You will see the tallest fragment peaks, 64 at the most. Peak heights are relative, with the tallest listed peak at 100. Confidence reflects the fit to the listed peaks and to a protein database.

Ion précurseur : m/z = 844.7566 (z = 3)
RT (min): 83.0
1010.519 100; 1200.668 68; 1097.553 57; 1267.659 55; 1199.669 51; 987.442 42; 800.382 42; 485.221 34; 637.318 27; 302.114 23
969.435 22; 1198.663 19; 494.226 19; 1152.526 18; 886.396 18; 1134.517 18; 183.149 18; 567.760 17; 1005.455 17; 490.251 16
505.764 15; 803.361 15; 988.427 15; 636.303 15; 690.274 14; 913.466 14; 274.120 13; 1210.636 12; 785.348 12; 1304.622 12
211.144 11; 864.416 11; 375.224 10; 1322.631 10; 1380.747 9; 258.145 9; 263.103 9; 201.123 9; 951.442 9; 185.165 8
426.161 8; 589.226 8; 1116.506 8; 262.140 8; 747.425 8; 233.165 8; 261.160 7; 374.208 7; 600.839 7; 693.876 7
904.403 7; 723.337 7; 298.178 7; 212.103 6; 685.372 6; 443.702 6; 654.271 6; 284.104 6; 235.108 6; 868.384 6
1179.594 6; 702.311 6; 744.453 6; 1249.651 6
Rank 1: none found

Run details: The sample was prepared from Maribacter sp. MAR_2009_72. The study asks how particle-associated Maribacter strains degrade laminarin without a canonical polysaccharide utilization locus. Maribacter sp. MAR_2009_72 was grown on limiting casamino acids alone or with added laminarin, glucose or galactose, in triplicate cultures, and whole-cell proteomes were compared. Experimental condition: strain: MAR_2009_72 (DSM 29384); material: cells; medium: HaHa_100V with 0.3 g/L casamino acids; treatment: galactose; dose: 2 g/L; time: harvest at OD600 0.25. The protein sample was treated with trypsin for digestion. The fragmentation method was HCD, and the measurements were made on Q Exactive HF.